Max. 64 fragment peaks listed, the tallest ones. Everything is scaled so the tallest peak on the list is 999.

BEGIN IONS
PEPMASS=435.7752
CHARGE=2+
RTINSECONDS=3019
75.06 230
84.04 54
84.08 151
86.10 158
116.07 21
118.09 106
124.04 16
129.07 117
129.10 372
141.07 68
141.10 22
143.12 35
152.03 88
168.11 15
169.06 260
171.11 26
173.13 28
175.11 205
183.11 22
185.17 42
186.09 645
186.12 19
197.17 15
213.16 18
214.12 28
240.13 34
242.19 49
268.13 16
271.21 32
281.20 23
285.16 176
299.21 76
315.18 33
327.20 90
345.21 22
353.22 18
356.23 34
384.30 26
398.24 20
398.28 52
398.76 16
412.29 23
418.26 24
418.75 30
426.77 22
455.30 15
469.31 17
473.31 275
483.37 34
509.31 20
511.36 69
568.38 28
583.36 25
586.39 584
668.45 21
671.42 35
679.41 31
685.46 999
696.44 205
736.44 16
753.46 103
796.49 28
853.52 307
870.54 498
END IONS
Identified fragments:
118.09  y1
175.11  y2
345.21  y4
473.31  y5
586.39  y6
685.46  y7
186.09  b2
285.16  b3
398.24  b4
583.36  b6
696.44  b7
753.46  b8
327.20  y4-18
796.49  y8-17
169.06  b2-17
268.13  b3-17
509.31  b5-17
679.41  b7-17
736.44  b8-17
668.45  a7
426.77  parent-18^2
870.54  parent
143.12  internal GI-28
171.11  internal GI
185.17  internal VI-28
186.12  internal KG
213.16  internal VI
242.19  internal IK
299.21  internal IKG
356.23  internal KGIG
398.28  internal VIKG
412.29  internal IKGI
469.31  internal QVIK
84.04  immonium Q-17
84.08  immonium K-17
86.10  immonium L/I
Candidate peptides:
- GQVIKGIGV (confidence 99%)
Chemical formula: C39H71N11O11
Calculated monoisotopic mass: 869.5335 Da
Precursor mass error: +2.7 ppm
Bonds covered: 7 of 8
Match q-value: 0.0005
Protein match: Peptidyl-prolyl cis-trans isomerase D (PPID, Q08752)
Protein positions: 150-158
Species: Homo sapiens
Measured neutral mass: 869.536 Da
Residues whose order the peaks leave open: G1-Q2

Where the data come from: Derived from Homo sapiens. Sample conditions: run type: fraction series; strain: SK-N-MC expressing HLA-A*02:01; material: cells; health: Ewing sarcoma; treatment: untreated; extract: HLA class I peptides (bb7.2 immunoprecipitation); fraction: 8. No protease step here; the peptides were measured undigested. Instrument used: Orbitrap Fusion.